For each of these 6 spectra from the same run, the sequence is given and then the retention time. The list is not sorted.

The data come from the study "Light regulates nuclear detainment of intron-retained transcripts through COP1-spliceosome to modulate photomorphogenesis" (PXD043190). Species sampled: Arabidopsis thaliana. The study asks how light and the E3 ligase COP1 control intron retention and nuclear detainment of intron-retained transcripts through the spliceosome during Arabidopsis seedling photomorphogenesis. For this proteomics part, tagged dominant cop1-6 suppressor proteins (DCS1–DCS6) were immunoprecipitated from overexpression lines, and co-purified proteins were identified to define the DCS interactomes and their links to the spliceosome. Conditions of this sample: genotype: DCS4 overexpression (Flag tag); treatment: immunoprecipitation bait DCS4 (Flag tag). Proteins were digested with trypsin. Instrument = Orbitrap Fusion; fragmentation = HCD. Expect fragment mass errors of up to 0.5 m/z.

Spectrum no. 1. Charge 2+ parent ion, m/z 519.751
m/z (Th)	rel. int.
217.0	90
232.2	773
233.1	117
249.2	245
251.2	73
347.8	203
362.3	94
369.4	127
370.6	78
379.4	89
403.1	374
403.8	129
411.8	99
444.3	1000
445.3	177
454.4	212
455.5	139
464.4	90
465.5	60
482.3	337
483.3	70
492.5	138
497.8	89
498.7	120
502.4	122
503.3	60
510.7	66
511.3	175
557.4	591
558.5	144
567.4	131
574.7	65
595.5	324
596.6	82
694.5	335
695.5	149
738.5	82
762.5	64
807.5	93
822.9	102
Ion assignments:
ion	m/z
y2	232.2
y6++	347.8
y7++	411.8
y4	444.3
y4 isotope	445.3
a4	454.4
b4	482.3
b4 isotope	483.3
y5	557.4
y5 isotope	558.5
a5	567.4
b5	595.5
b5 isotope	596.6
y6	694.5
y6 isotope	695.5
b7	807.5
Candidate sequences:
* TDQHLPDGR: near certain, 99%
RT: 22.0 min

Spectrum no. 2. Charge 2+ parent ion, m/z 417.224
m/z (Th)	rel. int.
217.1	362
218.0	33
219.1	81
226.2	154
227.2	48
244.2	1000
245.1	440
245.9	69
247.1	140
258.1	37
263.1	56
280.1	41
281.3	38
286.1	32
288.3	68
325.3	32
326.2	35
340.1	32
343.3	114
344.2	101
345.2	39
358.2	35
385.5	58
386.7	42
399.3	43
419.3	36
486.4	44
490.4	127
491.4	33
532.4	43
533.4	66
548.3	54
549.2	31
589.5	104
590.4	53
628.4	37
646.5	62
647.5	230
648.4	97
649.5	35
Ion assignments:
ion	m/z
a2	217.1
y2-H2O	226.2
y2	244.2
y3-H2O	325.3
y3	343.3
b3	344.2
y4	490.4
y5	589.5
b5	590.4
Candidate sequences:
* DEVFVPK: very likely, 95%
RT: 37.4 min

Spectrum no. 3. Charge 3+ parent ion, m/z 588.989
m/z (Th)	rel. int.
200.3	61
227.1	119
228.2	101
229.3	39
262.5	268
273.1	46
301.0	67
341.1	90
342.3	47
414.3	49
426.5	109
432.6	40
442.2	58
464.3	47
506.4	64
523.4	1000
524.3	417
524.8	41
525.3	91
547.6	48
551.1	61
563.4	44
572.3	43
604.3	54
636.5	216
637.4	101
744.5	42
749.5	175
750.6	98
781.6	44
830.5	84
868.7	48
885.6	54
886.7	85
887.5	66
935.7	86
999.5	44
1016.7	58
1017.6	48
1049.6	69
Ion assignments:
ion	m/z
b2	227.1
y5++	262.5
b3	341.1
y4	426.5
y5-NH3	506.4
y5	523.4
y5 isotope	524.3
y6	636.5
y6 isotope	637.4
y7	749.5
y7 isotope	750.6
b7	830.5
y8	935.7
b8-NH3	999.5
b8	1016.7
b8 isotope	1017.6
y9	1049.6
Candidate sequences:
* LINLDFNWLIPGHGR: near certain, 99%
RT: 71.8 min

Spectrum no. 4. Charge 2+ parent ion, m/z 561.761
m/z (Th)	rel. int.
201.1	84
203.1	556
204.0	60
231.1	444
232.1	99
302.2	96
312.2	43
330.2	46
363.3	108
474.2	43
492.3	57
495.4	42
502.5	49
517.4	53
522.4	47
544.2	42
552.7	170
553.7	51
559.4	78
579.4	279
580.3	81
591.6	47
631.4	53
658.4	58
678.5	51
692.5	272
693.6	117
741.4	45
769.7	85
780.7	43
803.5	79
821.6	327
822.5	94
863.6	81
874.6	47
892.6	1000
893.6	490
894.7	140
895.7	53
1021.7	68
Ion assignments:
ion	m/z
a2	203.1
b2	231.1
b3	302.2
y3	363.3
y4	492.3
b5	544.2
precursor-H2O++	552.7
y5	579.4
y5 isotope	580.3
b6	631.4
y6	692.5
y6 isotope	693.6
y7-H2O	803.5
y7	821.6
y7 isotope	822.5
y8-H2O	874.6
y8	892.6
y8 isotope	893.6
y9	1021.7
Candidate sequences:
* TEAELSESEK: near certain, 99%
RT: 23.2 min

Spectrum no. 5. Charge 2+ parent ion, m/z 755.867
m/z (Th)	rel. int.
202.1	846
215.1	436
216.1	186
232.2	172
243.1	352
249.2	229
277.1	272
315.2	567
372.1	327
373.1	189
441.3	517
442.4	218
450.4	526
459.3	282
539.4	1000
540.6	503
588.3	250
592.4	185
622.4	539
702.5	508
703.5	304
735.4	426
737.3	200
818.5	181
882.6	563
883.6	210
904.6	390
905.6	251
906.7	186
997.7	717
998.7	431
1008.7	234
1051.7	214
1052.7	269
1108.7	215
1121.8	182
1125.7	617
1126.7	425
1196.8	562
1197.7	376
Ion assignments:
ion	m/z
b2	202.1
b3	315.2
y4	450.4
y6	622.4
y7	735.4
y8	882.6
y8 isotope	883.6
y9	997.7
y9 isotope	998.7
y10-NH3	1108.7
y10	1125.7
y10 isotope	1126.7
y11	1196.8
y11 isotope	1197.7
Candidate sequences:
* SNLAQDFLGDFGAR: near certain, 99%
RT: 66.8 min

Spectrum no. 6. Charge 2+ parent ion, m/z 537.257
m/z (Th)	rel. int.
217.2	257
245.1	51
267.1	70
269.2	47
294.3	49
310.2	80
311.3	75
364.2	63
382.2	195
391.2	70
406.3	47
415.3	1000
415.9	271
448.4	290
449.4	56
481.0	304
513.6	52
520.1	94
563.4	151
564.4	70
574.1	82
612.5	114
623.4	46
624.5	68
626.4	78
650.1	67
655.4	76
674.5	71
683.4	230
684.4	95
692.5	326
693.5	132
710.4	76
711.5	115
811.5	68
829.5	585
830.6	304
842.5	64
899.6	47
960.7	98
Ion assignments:
ion	m/z
a2	217.2
b2	245.1
y2	294.3
b3-H2O	364.2
b3	382.2
y7++	415.3
y4	448.4
y4 isotope	449.4
y8++	481.0
y5	563.4
y5 isotope	564.4
b5	626.4
a6	655.4
y6-H2O	674.5
b6	683.4
b6 isotope	684.4
y6	692.5
y6 isotope	693.5
y7-H2O	811.5
y7	829.5
y7 isotope	830.6
a8	899.6
y8	960.7
Candidate sequences:
* LMHEDGPFK: near certain, 99%
RT: 30.9 min